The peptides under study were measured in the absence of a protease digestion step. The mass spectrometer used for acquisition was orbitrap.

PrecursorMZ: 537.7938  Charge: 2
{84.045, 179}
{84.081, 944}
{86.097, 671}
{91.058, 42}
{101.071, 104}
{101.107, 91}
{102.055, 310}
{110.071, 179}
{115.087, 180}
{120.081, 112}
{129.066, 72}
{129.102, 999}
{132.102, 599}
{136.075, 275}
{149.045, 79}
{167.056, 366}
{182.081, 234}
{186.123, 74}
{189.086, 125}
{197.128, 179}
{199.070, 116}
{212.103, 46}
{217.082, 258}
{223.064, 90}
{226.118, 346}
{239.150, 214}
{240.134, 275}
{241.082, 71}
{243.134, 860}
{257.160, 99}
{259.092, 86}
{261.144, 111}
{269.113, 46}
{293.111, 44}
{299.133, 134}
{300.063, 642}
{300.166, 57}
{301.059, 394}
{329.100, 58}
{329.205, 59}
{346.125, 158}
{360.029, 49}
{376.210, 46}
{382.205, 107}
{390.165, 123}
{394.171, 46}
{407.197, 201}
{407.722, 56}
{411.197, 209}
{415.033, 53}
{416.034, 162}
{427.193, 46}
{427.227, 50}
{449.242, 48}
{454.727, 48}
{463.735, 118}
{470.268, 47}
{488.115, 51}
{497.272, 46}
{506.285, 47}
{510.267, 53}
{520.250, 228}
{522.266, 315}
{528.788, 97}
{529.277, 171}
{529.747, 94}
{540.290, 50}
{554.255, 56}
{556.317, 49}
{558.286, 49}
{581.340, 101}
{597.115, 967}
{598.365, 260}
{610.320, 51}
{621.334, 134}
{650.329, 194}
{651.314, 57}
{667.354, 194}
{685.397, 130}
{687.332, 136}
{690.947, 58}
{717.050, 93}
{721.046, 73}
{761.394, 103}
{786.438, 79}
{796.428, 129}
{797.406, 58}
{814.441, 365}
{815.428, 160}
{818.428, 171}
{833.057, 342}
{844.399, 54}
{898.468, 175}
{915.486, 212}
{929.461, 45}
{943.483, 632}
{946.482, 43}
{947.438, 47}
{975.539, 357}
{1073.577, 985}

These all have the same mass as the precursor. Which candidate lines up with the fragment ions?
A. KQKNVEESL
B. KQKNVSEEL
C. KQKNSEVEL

Which one? B, KQKNVSEEL. Counting the matched b and y ions gives 6 for A, 10 for B and 8 for C.

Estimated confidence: 99%
Assignments:
ion	m/z
imm. E-H2O	84.045
imm. K-NH3	84.081
imm. L/I	86.097
imm. Q	101.071
a1+	101.107
imm. E	102.055
y1+	132.102
b2-H2O+	239.150
b2-NH3+	240.134
y2-H2O+	243.134
b2+	257.160
y2+	261.144
internal-SEE	346.125
b7++	407.722
b8-NH3++	463.735
internal-QKNV	470.268
p-H2O++	528.788
p-NH3++	529.277
b5-NH3+	581.340
b5+	598.365
b6+	685.397
b7-H2O+	796.428
b7-NH3+	797.406
b7+	814.441
y7+	818.428
a8+	915.486
y8-NH3+	929.461
b8+	943.483
y8+	946.482